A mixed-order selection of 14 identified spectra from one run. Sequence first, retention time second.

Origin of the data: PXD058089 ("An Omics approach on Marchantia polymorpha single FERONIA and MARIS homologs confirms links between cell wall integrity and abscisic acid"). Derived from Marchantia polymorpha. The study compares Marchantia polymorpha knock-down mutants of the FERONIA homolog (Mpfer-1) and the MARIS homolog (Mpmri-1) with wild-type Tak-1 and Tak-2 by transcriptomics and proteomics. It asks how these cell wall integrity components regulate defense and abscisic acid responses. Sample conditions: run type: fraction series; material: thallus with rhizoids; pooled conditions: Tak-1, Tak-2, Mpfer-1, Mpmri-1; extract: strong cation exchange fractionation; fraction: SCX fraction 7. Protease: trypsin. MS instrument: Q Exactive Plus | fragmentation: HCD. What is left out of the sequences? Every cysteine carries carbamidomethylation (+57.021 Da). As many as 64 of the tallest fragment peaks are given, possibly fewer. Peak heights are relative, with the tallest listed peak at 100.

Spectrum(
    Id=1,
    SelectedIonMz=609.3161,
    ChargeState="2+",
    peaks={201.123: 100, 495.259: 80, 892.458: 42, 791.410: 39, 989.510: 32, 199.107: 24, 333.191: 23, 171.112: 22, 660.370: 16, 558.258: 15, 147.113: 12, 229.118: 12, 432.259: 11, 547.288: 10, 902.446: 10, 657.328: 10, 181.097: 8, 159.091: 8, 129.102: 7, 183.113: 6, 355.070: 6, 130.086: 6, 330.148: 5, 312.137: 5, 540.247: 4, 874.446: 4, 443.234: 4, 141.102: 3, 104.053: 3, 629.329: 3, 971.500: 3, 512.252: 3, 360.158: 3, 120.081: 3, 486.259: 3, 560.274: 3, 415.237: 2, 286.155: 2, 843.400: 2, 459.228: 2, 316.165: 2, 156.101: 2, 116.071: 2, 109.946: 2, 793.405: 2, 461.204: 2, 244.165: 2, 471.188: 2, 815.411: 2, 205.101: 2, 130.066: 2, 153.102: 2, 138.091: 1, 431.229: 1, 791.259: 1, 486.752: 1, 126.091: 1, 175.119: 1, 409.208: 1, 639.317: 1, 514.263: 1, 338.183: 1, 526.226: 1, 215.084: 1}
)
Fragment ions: y1 at 147.113 | y2 at 333.191 | y3 at 432.259 | y4 at 547.288 | y5 at 660.370 | y6 at 791.410 | y7 at 892.458 | y8 at 989.510 | y8++ at 495.259 | b2 at 229.118 | b5 at 558.258 | y1-H2O at 129.102 | y1-NH3 at 130.086 | y2-NH3 at 316.165 | y3-NH3 at 415.237 | y7-H2O at 874.446 | y8-H2O at 971.500 | b4-H2O at 409.208 | b5-H2O at 540.247 | a2 at 201.123 | PT-CO internal at 171.112 | PT-H2O internal at 181.097 | PT internal at 199.107 | VW internal at 286.155 | PTM-H2O internal at 312.137 | PTM internal at 330.148 | MLD internal at 360.158 | LPTM internal at 443.234 | MLDV internal at 459.228 | TMLD internal at 461.204 | LDVW internal at 514.263 | PTMLDV internal at 657.328 | immonium M at 104.053 | immonium W at 159.091
Assignment: DLPTMLDVWK
How sure: 0.99
RT (min): 91.0

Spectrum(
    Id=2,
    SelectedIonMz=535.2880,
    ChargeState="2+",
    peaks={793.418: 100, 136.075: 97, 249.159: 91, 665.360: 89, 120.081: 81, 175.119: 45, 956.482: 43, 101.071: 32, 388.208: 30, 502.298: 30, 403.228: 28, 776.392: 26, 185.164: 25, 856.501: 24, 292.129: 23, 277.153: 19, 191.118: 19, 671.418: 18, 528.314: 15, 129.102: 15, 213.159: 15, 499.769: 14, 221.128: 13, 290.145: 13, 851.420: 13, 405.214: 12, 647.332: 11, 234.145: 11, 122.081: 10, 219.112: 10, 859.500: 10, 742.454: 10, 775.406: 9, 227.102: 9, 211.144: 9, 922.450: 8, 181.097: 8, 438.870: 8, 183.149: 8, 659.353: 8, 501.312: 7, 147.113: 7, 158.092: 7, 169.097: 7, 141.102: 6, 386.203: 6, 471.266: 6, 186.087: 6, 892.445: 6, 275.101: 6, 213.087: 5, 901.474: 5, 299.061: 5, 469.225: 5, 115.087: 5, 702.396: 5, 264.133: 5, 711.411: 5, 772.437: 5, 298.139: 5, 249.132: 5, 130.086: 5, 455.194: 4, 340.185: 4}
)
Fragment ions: y1 at 175.119 | y2 at 290.145 | y3 at 403.228 | y4 at 502.298 | y5 at 665.360 | y6 at 793.418 | y7 at 956.482 | b2 at 277.153 | b3 at 405.214 | y1-NH3 at 158.092 | y3-NH3 at 386.203 | y6-H2O at 775.406 | y6-NH3 at 776.392 | y6-H2O++ at 388.208 | a2 at 249.159 | YQ-CO internal at 264.133 | YQ internal at 292.129 | YQY internal at 455.194 | immonium Q at 101.071 | immonium Y at 136.075
Assignment: IYQYVLDR
How sure: 0.99
Likely interfering peptide: LVNAGIVQVR/2 at m/z 534.83, with b2 at 213.159 | y4 at 501.312 | y6 at 671.418 | y7 at 742.454 | y8 at 856.501
RT (min): 58.2

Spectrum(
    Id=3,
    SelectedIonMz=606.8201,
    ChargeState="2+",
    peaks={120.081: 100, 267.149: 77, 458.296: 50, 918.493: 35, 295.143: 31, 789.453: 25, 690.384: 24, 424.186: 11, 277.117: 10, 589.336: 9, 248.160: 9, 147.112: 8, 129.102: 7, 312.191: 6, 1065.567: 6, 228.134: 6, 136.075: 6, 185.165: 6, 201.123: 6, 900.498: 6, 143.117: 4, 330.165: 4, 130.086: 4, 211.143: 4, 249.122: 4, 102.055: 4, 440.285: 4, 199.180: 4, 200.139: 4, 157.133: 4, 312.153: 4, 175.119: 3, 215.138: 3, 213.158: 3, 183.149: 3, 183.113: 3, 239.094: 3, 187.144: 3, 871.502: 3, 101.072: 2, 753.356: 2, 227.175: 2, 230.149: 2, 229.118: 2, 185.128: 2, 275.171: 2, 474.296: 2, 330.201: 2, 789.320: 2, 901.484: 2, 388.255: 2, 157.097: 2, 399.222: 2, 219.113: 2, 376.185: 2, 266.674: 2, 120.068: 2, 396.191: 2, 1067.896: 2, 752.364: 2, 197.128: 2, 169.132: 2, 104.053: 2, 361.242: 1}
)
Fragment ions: y1 at 147.112 | y2 at 248.160 | y3 at 361.242 | y4 at 458.296 | y5 at 589.336 | y6 at 690.384 | y7 at 789.453 | y8 at 918.493 | y9 at 1065.567 | b2 at 295.143 | b3 at 424.186 | y1-H2O at 129.102 | y1-NH3 at 130.086 | y2-H2O at 230.149 | y4-H2O at 440.285 | a2 at 267.149 | a3 at 396.191 | VT-H2O internal at 183.113 | PL-CO internal at 183.149 | LT-CO internal at 187.144 | LT-H2O internal at 197.128 | VT internal at 201.123 | PL internal at 211.143 | LT internal at 215.138 | EV internal at 229.118 | FE-CO internal at 249.122 | FE internal at 277.117 | EVT-H2O internal at 312.153 | PLT internal at 312.191 | EVT internal at 330.165 | FEV internal at 376.185 | immonium E at 102.055 | immonium M at 104.053 | immonium F at 120.081
Assignment: FFEVTMPLTK
How sure: 0.99
RT (min): 83.3

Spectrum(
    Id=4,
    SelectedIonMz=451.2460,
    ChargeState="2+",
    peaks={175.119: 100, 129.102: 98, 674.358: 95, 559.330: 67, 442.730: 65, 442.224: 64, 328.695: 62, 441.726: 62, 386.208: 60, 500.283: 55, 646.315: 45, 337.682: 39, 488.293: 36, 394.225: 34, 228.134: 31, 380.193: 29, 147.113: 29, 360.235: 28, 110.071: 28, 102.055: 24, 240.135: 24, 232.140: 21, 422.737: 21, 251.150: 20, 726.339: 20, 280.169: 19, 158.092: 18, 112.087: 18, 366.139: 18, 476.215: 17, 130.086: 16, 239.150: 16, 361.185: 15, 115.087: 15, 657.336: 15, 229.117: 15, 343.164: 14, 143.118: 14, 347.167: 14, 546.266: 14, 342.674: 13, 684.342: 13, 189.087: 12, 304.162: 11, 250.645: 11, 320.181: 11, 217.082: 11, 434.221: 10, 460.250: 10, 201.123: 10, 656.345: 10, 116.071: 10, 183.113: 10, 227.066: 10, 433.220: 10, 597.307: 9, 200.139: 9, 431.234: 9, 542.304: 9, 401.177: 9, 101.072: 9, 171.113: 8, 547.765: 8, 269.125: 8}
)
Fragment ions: y1 at 147.113 | y3 at 360.235 | y4 at 488.293 | y5 at 559.330 | y5++ at 280.169 | y6 at 674.358 | y6++ at 337.682 | y7++ at 394.225 | y8++ at 422.737 | b3 at 228.134 | b4 at 343.164 | y1-H2O at 129.102 | y1-NH3 at 130.086 | y5-NH3 at 542.304 | y6-H2O at 656.345 | y6-NH3 at 657.336 | a3 at 200.139 | precursor-NH3++ at 442.730 | immonium Q at 101.072 | immonium R-NH3 at 112.087
Assignment: GGLDAQGRK
How sure: 0.99
RT (min): 5.3

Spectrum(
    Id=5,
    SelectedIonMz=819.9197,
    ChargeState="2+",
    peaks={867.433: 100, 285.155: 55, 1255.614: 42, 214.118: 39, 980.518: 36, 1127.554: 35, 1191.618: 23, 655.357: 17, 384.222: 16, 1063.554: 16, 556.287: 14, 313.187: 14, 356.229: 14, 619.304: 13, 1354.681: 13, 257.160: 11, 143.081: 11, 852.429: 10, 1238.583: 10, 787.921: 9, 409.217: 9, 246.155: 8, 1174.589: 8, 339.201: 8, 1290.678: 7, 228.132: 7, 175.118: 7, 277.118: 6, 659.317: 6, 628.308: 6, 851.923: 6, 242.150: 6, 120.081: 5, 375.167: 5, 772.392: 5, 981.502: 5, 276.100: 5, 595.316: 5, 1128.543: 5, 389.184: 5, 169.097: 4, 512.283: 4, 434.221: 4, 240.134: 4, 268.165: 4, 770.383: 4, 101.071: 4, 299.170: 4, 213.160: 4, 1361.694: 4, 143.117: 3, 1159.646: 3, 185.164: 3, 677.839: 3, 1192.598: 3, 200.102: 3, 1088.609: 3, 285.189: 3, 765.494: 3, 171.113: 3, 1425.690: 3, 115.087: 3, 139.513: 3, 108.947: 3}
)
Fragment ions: y1 at 175.118 | y2 at 246.155 | y3 at 409.217 | y4 at 556.287 | y5 at 655.357 | y6 at 770.383 | y7 at 867.433 | y7++ at 434.221 | y8 at 980.518 | y9 at 1127.554 | y10 at 1255.614 | y10++ at 628.308 | y11 at 1354.681 | y11++ at 677.839 | b2 at 143.081 | b3 at 214.118 | b4 at 285.155 | b5 at 384.222 | b6 at 512.283 | b7 at 659.317 | y9-CH4SO at 1063.554 | y10-CH4SO at 1191.618 | y10-NH3 at 1238.583 | y10-H2O++ at 619.304 | y11-CH4SO at 1290.678 | b7-CH4SO at 595.316 | b9-NH3 at 852.429 | a2 at 115.087 | a4 at 257.160 | a5 at 356.229 | precursor-CH4SO++ at 787.921 | AV-CO internal at 143.117 | AV internal at 171.113 | VQ internal at 228.132 | AAV internal at 242.150 | QM[Oxidation] internal at 276.100 | AVQ internal at 299.170 | AAAV internal at 313.187 | VQM[Oxidation] internal at 375.167 | QM[Oxidation]L internal at 389.184 | immonium Q at 101.071 | immonium F at 120.081
Assignment: AAAAVQM[Oxidation]LPDVFYAR
How sure: 0.99
RT (min): 82.1

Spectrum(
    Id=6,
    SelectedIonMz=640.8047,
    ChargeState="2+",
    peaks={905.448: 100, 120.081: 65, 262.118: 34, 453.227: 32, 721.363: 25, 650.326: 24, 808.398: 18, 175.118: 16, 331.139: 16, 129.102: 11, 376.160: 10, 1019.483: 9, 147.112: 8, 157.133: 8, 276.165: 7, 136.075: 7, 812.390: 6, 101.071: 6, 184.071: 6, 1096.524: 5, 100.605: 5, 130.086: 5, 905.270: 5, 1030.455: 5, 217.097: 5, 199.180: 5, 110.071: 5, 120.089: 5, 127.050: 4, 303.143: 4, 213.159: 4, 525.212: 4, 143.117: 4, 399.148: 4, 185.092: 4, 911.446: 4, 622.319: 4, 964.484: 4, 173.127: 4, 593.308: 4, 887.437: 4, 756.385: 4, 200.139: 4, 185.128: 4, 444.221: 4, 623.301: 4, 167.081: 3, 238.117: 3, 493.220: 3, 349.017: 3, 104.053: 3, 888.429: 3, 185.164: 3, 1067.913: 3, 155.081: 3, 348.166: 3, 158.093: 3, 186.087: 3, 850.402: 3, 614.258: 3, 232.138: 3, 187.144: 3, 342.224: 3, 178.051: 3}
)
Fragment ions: y1 at 175.118 | y2 at 276.165 | y5 at 593.308 | y6 at 650.326 | y7 at 721.363 | y8 at 808.398 | y9 at 905.448 | y9++ at 453.227 | y10 at 1019.483 | b3 at 262.118 | b4 at 376.160 | y1-NH3 at 158.093 | y9-H2O at 887.437 | y9-H2O++ at 444.221 | b7-NH3 at 614.258 | a4 at 348.166 | PS-H2O internal at 167.081 | PS internal at 185.092 | immonium M at 104.053 | immonium F at 120.081
Assignment: GGFNPSAGSMVTR
How sure: 0.99
RT (min): 51.6

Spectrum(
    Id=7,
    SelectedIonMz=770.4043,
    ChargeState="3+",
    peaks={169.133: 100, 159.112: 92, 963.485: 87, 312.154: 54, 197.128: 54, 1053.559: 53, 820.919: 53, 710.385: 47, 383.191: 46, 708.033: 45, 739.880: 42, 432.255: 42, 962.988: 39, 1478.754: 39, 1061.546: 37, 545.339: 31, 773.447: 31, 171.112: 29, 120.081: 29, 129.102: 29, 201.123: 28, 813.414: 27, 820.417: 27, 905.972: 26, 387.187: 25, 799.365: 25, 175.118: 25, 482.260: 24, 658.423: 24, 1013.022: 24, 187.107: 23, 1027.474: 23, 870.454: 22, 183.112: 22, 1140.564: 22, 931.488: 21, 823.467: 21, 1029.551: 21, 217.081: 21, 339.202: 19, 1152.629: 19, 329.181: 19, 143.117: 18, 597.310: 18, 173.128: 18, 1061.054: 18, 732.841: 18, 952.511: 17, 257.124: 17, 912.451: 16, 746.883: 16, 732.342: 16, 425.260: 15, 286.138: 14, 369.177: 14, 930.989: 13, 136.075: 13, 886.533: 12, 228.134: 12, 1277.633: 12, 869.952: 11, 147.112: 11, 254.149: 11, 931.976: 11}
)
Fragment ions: y1 at 175.118 | y3 at 425.260 | y5 at 597.310 | y7 at 799.365 | y8 at 912.451 | y9 at 1027.474 | y10 at 1140.564 | y13 at 1478.754 | y13++ at 739.880 | y14++ at 813.414 | b2 at 201.123 | b4 at 329.181 | b2-H2O at 183.112 | b3-H2O at 254.149 | a2 at 173.128 | AGV internal at 228.134 | ANA internal at 257.124 | PLQ internal at 339.202 | immonium F at 120.081
Assignment: VTAGVANAFPLQLDISDGDHLR
How sure: 0.99
Likely interfering peptide: SVPVDAVFSKDEM[Oxidation]IDIIGVTR/3 at m/z 769.74, with b2 at 187.107 | y4 at 432.255 | y5 at 545.339 | y6 at 658.423 | y7 at 773.447 | y8 at 886.533 | y11 at 1277.633
RT (min): 86.2

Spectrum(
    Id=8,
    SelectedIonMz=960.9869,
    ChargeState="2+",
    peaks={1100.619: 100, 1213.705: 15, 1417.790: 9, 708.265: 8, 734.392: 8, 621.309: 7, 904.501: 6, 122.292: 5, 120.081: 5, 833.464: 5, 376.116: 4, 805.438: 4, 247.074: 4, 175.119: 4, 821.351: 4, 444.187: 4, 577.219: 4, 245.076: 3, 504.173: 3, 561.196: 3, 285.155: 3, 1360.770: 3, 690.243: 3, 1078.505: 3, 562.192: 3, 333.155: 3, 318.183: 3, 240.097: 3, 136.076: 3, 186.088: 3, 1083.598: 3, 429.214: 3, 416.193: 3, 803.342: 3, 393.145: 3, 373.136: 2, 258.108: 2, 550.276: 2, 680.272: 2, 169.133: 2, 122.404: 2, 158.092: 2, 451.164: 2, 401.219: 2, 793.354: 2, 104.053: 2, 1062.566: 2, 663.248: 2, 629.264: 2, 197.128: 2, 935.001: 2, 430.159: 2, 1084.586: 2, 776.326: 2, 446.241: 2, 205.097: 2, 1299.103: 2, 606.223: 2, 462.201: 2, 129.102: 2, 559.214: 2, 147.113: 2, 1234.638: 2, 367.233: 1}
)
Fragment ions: y1 at 175.119 | y4 at 550.276 | y5 at 621.309 | y6 at 734.392 | y7 at 833.464 | y8 at 904.501 | y10 at 1100.619 | y11 at 1213.705 | y12 at 1360.770 | y13 at 1417.790 | b2 at 247.074 | b3 at 376.116 | b4 at 504.173 | b5 at 561.196 | b6 at 708.265 | b7 at 821.351 | y1-NH3 at 158.092 | y10-NH3 at 1083.598 | b7-H2O at 803.342 | a6 at 680.272 | a7 at 793.354 | PV-CO internal at 169.133 | QG internal at 186.088 | PV internal at 197.128 | GF internal at 205.097 | EQ-H2O internal at 240.097 | DE internal at 245.076 | EQ internal at 258.108 | GFI internal at 318.183 | QGF internal at 333.155 | PVAV internal at 367.233 | DEQ internal at 373.136 | DEQG internal at 430.159 | QGFI internal at 446.241 | immonium M at 104.053 | immonium F at 120.081
Assignment: MDEQGFIPVAVIANFNR
How sure: 0.99
RT (min): 95.1

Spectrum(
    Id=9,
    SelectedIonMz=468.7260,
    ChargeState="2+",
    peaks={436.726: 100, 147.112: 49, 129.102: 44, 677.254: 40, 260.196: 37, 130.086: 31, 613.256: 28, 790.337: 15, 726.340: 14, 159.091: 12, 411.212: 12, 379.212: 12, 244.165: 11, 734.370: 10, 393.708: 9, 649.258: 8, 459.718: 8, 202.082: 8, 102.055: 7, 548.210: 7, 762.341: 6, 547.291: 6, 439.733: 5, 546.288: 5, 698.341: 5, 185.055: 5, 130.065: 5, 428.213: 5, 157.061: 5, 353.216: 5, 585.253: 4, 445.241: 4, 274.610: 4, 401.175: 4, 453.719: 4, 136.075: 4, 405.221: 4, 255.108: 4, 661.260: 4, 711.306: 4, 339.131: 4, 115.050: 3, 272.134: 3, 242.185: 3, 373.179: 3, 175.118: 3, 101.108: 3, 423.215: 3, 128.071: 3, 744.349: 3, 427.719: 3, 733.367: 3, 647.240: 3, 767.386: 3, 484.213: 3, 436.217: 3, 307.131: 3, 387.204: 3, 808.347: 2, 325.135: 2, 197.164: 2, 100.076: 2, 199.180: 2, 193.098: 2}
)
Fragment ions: y1 at 147.112 | y2 at 260.196 | y6++ at 411.212 | b2 at 272.134 | b3 at 401.175 | b4 at 548.210 | b4++ at 274.610 | b5 at 677.254 | b5++ at 339.131 | b6 at 790.337 | y1-H2O at 129.102 | y1-NH3 at 130.086 | y2-H2O at 242.185 | y6-CH4SO++ at 379.212 | b2-NH3 at 255.108 | b4-CH4SO at 484.213 | b5-CH4SO at 613.256 | b6-CH4SO at 726.340 | a3 at 373.179 | a5 at 649.258 | a6 at 762.341 | precursor-CH4SO++ at 436.726 | precursor-H2O++ at 459.718 | immonium K at 101.108 | immonium E at 102.055
Assignment: DREM[Oxidation]ELK
How sure: 0.99
RT (min): 18.3

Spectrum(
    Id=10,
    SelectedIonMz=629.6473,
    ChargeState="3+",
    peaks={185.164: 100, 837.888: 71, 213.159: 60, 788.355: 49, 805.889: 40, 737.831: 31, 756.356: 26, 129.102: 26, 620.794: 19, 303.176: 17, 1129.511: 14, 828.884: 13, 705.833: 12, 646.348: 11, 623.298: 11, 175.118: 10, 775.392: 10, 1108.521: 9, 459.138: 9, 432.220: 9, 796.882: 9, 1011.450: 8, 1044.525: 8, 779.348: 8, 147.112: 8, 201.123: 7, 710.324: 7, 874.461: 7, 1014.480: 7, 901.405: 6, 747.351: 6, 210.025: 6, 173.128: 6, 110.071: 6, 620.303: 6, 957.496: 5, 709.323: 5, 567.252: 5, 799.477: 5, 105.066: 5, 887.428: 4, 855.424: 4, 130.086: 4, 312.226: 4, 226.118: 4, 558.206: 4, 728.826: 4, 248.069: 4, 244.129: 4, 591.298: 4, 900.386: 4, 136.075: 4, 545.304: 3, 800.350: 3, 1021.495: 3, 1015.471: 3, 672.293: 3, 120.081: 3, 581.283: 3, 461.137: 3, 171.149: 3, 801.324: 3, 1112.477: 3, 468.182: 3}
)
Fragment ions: y1 at 175.118 | y2 at 303.176 | y3 at 432.220 | y4 at 545.304 | y5 at 646.348 | y6 at 775.392 | y7 at 874.461 | y8 at 1021.495 | y9 at 1108.521 | y10++ at 623.298 | y12++ at 709.323 | y13++ at 737.831 | y14++ at 788.355 | y15++ at 837.888 | y16++ at 887.428 | b2 at 213.159 | b3 at 312.226 | y8-CH4SO at 957.496 | y9-CH4SO at 1044.525 | y10-CH4SO++ at 591.298 | y11-NH3++ at 672.293 | y13-CH4SO++ at 705.833 | y13-H2O++ at 728.826 | y14-CH4SO++ at 756.356 | y14-H2O++ at 779.348 | y15-CH4SO++ at 805.889 | y15-H2O++ at 828.884 | y16-CH4SO++ at 855.424 | a2 at 185.164 | VT-CO internal at 173.128 | VT internal at 201.123 | immonium H at 110.071
Assignment: LVVTGGDHSM[Oxidation]VETIEQR
How sure: 0.99
RT (min): 50.0

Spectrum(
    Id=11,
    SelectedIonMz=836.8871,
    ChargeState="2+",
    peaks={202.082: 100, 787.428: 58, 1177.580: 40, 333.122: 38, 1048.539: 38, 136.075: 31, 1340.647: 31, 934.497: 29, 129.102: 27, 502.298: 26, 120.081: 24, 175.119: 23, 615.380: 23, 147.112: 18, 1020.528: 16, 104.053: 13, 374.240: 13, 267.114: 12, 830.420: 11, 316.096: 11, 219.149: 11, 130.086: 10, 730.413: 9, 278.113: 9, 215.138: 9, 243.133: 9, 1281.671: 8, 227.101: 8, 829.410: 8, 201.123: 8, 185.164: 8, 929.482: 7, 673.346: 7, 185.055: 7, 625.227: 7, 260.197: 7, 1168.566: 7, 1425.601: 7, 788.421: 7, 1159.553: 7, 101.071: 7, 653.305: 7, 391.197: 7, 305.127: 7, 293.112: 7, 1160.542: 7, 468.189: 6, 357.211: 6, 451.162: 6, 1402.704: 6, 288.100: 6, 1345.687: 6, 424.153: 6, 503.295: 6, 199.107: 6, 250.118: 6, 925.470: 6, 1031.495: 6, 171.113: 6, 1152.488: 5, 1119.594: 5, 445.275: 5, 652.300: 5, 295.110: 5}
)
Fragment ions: y1 at 147.112 | y2 at 260.197 | y3 at 374.240 | y4 at 445.275 | y5 at 502.298 | y6 at 615.380 | y7 at 730.413 | y8 at 787.428 | y9 at 934.497 | y10 at 1048.539 | y11 at 1177.580 | y12 at 1340.647 | b2 at 202.082 | b3 at 333.122 | b5 at 625.227 | y1-H2O at 129.102 | y1-NH3 at 130.086 | y3-NH3 at 357.211 | b2-NH3 at 185.055 | b3-NH3 at 316.096 | a3 at 305.127 | LG internal at 171.113 | MY-CO internal at 267.114 | YE internal at 293.112 | MY internal at 295.110 | MYE internal at 424.153 | immonium M at 104.053 | immonium F at 120.081 | immonium Y at 136.075
Assignment: SNMYENFGDLGANIK
How sure: 0.99
RT (min): 80.2

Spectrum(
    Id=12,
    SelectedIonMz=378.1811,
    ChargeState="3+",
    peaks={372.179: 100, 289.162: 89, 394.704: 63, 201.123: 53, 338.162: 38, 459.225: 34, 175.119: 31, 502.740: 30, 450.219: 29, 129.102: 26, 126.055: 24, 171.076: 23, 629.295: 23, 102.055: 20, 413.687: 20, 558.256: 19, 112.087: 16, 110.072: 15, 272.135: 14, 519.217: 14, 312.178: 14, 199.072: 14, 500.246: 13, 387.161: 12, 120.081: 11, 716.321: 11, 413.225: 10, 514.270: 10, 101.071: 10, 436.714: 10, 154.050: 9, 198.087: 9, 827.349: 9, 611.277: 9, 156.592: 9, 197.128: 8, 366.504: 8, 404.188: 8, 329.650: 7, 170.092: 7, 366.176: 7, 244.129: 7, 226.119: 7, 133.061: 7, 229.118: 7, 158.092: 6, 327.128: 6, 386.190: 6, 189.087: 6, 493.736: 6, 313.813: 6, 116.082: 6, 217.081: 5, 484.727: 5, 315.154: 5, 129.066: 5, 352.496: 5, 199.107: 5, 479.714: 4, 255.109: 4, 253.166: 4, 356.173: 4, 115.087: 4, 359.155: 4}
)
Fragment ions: y1 at 175.119 | y2 at 289.162 | y3 at 404.188 | y4 at 519.217 | y5++ at 338.162 | y6++ at 394.704 | y7++ at 459.225 | y8++ at 502.740 | b8++ at 479.714 | y1-NH3 at 158.092 | y2-NH3 at 272.135 | y3-NH3 at 387.161 | y5-NH3++ at 329.650 | y6-NH3++ at 386.190 | y7-H2O++ at 450.219 | y8-H2O++ at 493.736 | b2-H2O at 198.087 | b2-NH3 at 199.072 | b3-H2O at 327.128 | b6-H2O++ at 356.173 | b7-NH3 at 827.349 | b7-H2O++ at 413.687 | a1 at 101.071 | precursor-H2O+++ at 372.179 | SE-CO internal at 189.087 | SE internal at 217.081 | IRDD internal at 500.246 | immonium E at 102.055 | immonium R-NH3 at 112.087
Assignment: QSEIRDDNR
How sure: 0.90
RT (min): 6.0

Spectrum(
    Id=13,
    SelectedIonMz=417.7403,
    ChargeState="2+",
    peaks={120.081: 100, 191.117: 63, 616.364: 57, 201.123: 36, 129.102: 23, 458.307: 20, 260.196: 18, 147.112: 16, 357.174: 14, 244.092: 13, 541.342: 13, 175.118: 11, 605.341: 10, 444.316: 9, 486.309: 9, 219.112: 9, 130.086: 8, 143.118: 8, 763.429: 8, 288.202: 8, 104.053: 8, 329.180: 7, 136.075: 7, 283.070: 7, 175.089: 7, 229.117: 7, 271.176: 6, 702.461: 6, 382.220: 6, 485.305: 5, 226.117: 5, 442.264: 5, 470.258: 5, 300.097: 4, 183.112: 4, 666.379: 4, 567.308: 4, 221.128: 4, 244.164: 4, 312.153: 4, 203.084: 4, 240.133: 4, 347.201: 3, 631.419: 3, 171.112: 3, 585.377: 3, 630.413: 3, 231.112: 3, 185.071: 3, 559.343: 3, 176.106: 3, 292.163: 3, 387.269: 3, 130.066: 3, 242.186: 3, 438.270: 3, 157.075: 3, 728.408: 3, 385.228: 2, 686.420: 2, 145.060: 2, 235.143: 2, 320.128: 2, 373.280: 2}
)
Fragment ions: y1 at 147.112 | y2 at 260.196 | y3 at 373.280 | y4 at 444.316 | y5 at 559.343 | y6 at 616.364 | y7 at 763.429 | y7++ at 382.220 | b2 at 219.112 | y1-H2O at 129.102 | y1-NH3 at 130.086 | y2-H2O at 242.186 | a2 at 191.117 | GDA internal at 244.092 | GDAL internal at 357.174 | immonium F at 120.081
Assignment: AFGDALLK
How sure: 0.99
RT (min): 63.5

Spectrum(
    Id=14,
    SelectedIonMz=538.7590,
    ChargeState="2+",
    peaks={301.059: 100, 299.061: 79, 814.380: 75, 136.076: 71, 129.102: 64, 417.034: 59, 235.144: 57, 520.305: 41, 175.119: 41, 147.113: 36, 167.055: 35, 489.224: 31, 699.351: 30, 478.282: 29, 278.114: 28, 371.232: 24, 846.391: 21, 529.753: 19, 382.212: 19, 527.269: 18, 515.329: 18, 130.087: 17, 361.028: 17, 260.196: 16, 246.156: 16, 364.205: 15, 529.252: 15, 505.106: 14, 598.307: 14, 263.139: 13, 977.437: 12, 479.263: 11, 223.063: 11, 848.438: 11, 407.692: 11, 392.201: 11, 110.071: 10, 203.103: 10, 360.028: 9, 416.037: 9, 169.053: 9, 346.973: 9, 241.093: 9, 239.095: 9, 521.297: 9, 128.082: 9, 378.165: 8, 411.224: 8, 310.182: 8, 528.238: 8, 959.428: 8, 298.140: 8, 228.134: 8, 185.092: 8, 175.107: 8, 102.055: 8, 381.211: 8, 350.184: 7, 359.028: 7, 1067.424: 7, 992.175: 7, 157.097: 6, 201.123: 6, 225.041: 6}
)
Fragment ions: y1 at 175.119 | y4 at 527.269 | y5 at 598.307 | y6 at 699.351 | y6++ at 350.184 | y7 at 814.380 | y7++ at 407.692 | y8 at 977.437 | y8++ at 489.224 | b2 at 263.139 | b3 at 378.165 | y8-H2O at 959.428 | a2 at 235.144 | precursor-H2O++ at 529.753 | immonium H at 110.071 | immonium Y at 136.076
Assignment: VYDTASHQR
How sure: 0.99
RT (min): 6.7